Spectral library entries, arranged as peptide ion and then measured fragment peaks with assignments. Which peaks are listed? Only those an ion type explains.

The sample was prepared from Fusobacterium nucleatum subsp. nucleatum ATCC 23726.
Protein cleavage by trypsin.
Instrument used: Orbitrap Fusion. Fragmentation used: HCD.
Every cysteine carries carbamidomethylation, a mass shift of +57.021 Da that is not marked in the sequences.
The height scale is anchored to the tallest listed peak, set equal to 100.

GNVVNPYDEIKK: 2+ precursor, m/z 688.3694
129.102 : 53 [y1-H2O]
130.086 : 14 [y1-NH3]
136.076 : 30 [immonium Y]
147.113 : 53 [y1]
155.045 : 14 [b2-NH3]
172.072 : 100 [b2]
243.146 : 18 [a3]
271.141 : 69 [b3]
275.208 : 10 [y2]
376.151 : 14 [int(PYD)]
505.194 : 35 [int(PYDE)]
517.335 : 8 [y4]
618.279 : 14 [int(PYDEI)]
632.363 : 10 [y5]
892.480 : 50 [y7]
989.500 : 7 [y8-NH3]
1006.523 : 30 [y8]
1105.591 : 14 [y9]
Reliability: fairly high, 90%

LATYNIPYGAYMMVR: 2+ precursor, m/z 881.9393
157.134 : 4 [a2]
173.092 : 5 [int(AT)]
175.119 : 7 [y1]
185.129 : 8 [b2]
200.140 : 5 [int(NI-CO)]
228.135 : 5 [int(NI)]
237.124 : 7 [int(TY-CO)]
247.108 : 2 [int(TY-H2O)]
265.119 : 6 [int(TY)]
268.166 : 7 [b3-H2O]
278.114 : 10 [int(YN)]
286.177 : 6 [b3]
292.130 : 2 [int(YGA)]
318.146 : 5 [int(PYG)]
379.162 : 8 [int(TYN)]
389.183 : 4 [int(PYGA)]
391.198 : 4 [int(YNI)]
431.230 : 2 [b4-H2O]
450.200 : 4 [int(ATYN)]
492.246 : 3 [int(TYNI)]
518.262 : 3 [y4-H2O]
545.273 : 3 [b5-H2O]
546.258 : 3 [b5-NH3]
552.247 : 4 [int(PYGAY)]
563.284 : 4 [b5]
676.368 : 2 [b6]
683.288 : 4 [int(PYGAYM)]
827.392 : 5 [y7]
990.455 : 5 [y8]
1070.486 : 5 [y9-NH3]
1087.508 : 100 [y9]
1200.593 : 8 [y10]
1314.636 : 8 [y11]
1477.698 : 2 [y12]
Reliability: high, 99%

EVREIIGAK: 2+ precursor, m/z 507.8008
129.102 : 89 [y1-H2O]
130.086 : 80 [y1-NH3]
147.113 : 100 [y1]
200.140 : 10 [y2-H2O]
201.124 : 22 [a2]
218.150 : 31 [y2]
275.172 : 59 [y3]
385.221 : 11 [b3]
388.256 : 15 [y4]
443.281 : 28 [y8++]
496.252 : 8 [b4-H2O]
497.237 : 10 [b4-NH3]
498.796 : 25 [prec-H2O++]
514.263 : 31 [b4]
599.352 : 27 [a5]
609.337 : 11 [b5-H2O]
627.347 : 61 [b5]
712.437 : 33 [a6]
740.432 : 30 [b6]
769.457 : 22 [y7-NH3]
779.443 : 13 [b7-H2O]
797.453 : 90 [b7]
840.495 : 82 [a8]
868.491 : 43 [b8]
Reliability: high, 99%

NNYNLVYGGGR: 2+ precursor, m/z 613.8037
136.076 : 68 [immonium Y]
158.093 : 13 [y1-NH3]
175.119 : 17 [y1]
201.099 : 12 [a2]
212.067 : 48 [b2-NH3]
229.094 : 71 [b2]
278.114 : 29 [int(YGG)]
329.158 : 17 [y4-NH3]
346.184 : 47 [y4]
375.131 : 18 [b3-NH3]
392.158 : 24 [b3]
489.175 : 13 [b4-NH3]
492.221 : 18 [y5-NH3]
509.248 : 100 [y5]
608.316 : 66 [y6]
721.400 : 31 [y7]
835.443 : 43 [y8]
Reliability: fairly high, 90%

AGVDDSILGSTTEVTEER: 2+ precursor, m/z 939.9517
175.119 : 73 [y1]
228.135 : 16 [b3]
287.136 : 12 [y2-NH3]
304.162 : 36 [y2]
343.162 : 18 [b4]
458.189 : 12 [b5]
526.253 : 12 [y9++]
534.253 : 20 [y4]
633.322 : 23 [y5]
964.456 : 15 [y8]
965.463 : 18 [y8 13C]
1051.492 : 19 [y9]
1108.513 : 100 [y10]
1221.597 : 75 [y11]
Reliability: high, 99%

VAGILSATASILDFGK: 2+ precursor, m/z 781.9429
143.118 : 43 [a2]
147.113 : 9 [y1]
159.077 : 5 [int(SA)]
171.113 : 43 [b2]
183.113 : 7 [int(LS-H2O)]
199.181 : 9 [int(IL-CO)]
200.140 : 10 [a3]
201.124 : 10 [int(LS)]
204.135 : 15 [y2]
227.176 : 6 [int(IL)]
228.135 : 100 [b3]
242.114 : 6 [int(SAT-H2O)]
242.150 : 28 [int(AGI)]
254.151 : 8 [int(LSA-H2O)]
260.125 : 6 [int(SAT)]
272.161 : 8 [int(LSA)]
284.198 : 7 [int(GIL)]
313.224 : 50 [a4]
331.162 : 5 [int(SATA)]
341.219 : 20 [b4]
351.204 : 37 [y3]
355.235 : 13 [int(AGIL)]
373.210 : 6 [int(LSAT)]
429.235 : 6 [int(SILD)]
466.231 : 31 [y4]
579.316 : 36 [y5]
692.399 : 10 [y6]
779.433 : 22 [y7]
850.470 : 17 [y8]
951.515 : 22 [y9]
1022.554 : 17 [y10]
1091.574 : 7 [y11-H2O]
1109.586 : 43 [y11]
1204.657 : 6 [y12-H2O]
1222.670 : 26 [y12]
Reliability: high, 99%